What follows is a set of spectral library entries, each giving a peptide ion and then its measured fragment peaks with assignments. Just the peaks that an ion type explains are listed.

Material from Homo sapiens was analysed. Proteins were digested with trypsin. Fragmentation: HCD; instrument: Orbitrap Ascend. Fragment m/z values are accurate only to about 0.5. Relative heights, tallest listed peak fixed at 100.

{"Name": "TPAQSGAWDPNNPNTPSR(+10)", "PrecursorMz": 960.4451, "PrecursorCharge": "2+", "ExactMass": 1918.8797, "m_z": [1006.6,681.4,369.2,914.4,1121.6,1522.6,1307.6,951.6,1435.6,398.2,270.1,524.2,795.5,199.1,1721.8,1007.6,171.1,613.3,470.3,485.3,989.6], "I": [100.0,27.4,26.7,25.3,24.3,22.0,21.1,20.5,19.2,16.0,12.6,12.2,12.1,11.0,10.6,9.7,9.6,8.2,7.1,6.5,6.0], "ann": ["y9","y6","y3","b9","y10","y14","y11","precursor-18^2","y13","b4","b3","b6-18","y7","b2","y16","y9 M+1","a2","b7","y4","b5","y9-17"]}
Certainty: near certain, 99%

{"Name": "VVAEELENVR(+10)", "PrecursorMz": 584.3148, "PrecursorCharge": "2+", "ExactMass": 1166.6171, "m_z": [969.6,171.1,769.5,185.1,640.5,898.5,880.5,199.2,527.4,951.6,398.3,270.2,575.4], "I": [100.0,32.9,24.0,21.9,21.8,20.6,18.1,17.1,9.7,9.3,8.2,7.2,7.2], "ann": ["y8","a2","y6","y1","y5","y7","y7-18","b2","y4","y8-18","y3","b3","precursor-18^2"]}
Certainty: near certain, 99%

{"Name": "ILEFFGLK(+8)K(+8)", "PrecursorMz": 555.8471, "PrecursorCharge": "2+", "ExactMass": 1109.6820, "m_z": [884.6,199.1,997.7,755.5,227.1,499.4,137.1,608.5,120.1,866.6,461.4,291.2,756.4,404.3,356.2,155.1,273.2,885.6], "I": [100.0,49.1,47.7,42.6,27.0,20.8,19.5,18.8,16.2,14.4,14.2,8.9,8.6,8.2,7.4,7.0,5.6,5.4], "ann": ["y7","a2","y8","y6","b2","y8^2","y1-18","y5","Imm-F","y7-18","y4","y2","y6 M+1","y3","b3","y1","y2-18","y7 M+1"]}
Certainty: near certain, 99%